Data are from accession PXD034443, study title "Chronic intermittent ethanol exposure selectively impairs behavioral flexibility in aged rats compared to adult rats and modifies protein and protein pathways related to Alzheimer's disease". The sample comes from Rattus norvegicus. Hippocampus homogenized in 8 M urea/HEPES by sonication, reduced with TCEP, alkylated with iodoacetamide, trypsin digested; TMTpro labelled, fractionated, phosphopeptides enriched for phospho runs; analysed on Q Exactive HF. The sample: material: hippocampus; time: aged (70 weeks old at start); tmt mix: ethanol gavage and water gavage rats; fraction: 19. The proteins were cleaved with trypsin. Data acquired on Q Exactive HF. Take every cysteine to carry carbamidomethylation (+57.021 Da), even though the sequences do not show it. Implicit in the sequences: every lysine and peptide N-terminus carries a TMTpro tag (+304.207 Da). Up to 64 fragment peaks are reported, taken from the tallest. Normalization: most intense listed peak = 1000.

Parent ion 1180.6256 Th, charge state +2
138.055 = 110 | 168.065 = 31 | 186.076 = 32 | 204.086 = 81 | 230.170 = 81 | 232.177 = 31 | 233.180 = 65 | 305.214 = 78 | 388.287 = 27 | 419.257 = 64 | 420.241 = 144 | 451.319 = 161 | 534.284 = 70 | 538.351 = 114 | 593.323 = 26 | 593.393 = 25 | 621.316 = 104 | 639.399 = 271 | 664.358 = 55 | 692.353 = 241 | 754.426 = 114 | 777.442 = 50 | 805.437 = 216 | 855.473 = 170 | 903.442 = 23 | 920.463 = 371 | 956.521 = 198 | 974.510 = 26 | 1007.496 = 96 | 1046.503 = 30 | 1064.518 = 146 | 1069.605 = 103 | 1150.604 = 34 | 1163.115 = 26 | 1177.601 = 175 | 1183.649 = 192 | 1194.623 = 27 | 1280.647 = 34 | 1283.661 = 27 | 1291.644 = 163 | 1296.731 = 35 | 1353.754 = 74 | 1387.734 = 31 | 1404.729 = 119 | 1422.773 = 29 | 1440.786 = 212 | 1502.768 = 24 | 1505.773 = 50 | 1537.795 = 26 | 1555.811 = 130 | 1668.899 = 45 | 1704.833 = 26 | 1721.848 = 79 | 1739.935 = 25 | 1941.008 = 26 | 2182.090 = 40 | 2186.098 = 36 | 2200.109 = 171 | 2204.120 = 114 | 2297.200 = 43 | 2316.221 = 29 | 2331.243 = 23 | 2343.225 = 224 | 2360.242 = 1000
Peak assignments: {"y1 +K": 451.319, "y2 +S": 538.351, "y3 +T": 639.399, "y4 +D": 754.426, "y5 +T": 855.473, "y6 +T": 956.521, "y7 +L": 1069.605, "y8 +N": 1183.649, "y9 +I": 1296.731, "y10 +G": 1353.754, "y11 +S": 1440.786, "y12 +D": 1555.811, "y13 +I": 1668.899, "y14 +A": 1739.935, "y16 +NS": 1941.008, "b1 +N[+0.9840]": 420.241, "b2 +N": 534.284, "b3 +S": 621.316, "b4 +A": 692.353, "b5 +I": 805.437, "b6 +D": 920.463, "b7 +S": 1007.496, "b8 +G": 1064.518, "b9 +I": 1177.601, "b10 +N": 1291.644, "b11 +L": 1404.729, "b12 +T": 1505.773, "b14 +TD": 1721.848, "y11-H2O": 1422.773, "y12-H2O": 1537.795, "b6-NH3": 903.442, "b8-H2O": 1046.503, "b14-NH3": 1704.833, "a3": 593.323, "a4": 664.358, "a5": 777.442, "precursor": 2360.242, "intact tag": 305.214}
Match: N[+0.9840]NSAIDSGINLTTDTSK
How sure: 0.80
Could also be: NN[+0.9840]SAIDSGINLTTDTSK (0.20)
From protein: Plasma membrane calcium-transporting ATPase 2 (Atp2b2, P11506) | Residues: 1209-1225 | Taxon: Rattus norvegicus